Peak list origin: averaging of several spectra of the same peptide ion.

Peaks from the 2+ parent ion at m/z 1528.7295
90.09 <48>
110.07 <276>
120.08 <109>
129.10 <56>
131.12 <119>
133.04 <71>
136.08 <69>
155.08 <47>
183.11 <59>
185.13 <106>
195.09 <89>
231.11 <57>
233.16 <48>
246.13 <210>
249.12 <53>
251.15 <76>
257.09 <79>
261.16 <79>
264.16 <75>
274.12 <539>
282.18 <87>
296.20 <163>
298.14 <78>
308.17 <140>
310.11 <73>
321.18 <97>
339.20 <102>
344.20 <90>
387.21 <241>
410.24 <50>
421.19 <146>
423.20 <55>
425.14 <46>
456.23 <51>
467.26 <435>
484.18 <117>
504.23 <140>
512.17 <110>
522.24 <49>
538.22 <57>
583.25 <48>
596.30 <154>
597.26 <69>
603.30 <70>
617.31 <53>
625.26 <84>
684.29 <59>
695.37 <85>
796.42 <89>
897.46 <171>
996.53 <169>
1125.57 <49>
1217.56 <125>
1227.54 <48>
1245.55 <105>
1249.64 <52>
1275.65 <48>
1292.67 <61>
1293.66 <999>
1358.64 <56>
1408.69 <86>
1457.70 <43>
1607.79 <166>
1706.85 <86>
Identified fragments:
mz,ion
274.12,b2
387.21,b3
1245.55,b11
1358.64,b12
1457.70,b13
617.31,b5-H2O
1227.54,b11-H2O
246.13,a2
1217.56,a11
298.14,internal PAE
308.17,internal GHL
310.11,internal DGH
421.19,internal C[Carbamidomethyl]LF
423.20,internal DGHL
425.14,internal DDGH
522.24,internal C[Carbamidomethyl]LFT
110.07,immonium H
120.08,immonium F
133.04,immonium C(cam)
Sequence: IC[Carbamidomethyl]LFTVSDDGHLVAQ[Deamidated]DPAEVTTVEGAGPR[Deamidated]
Est. probability: 0.60
Not ruled out: none of these (0.40)

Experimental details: The biological source of the sample is Escherichia coli. Fragmentation was carried out by HCD.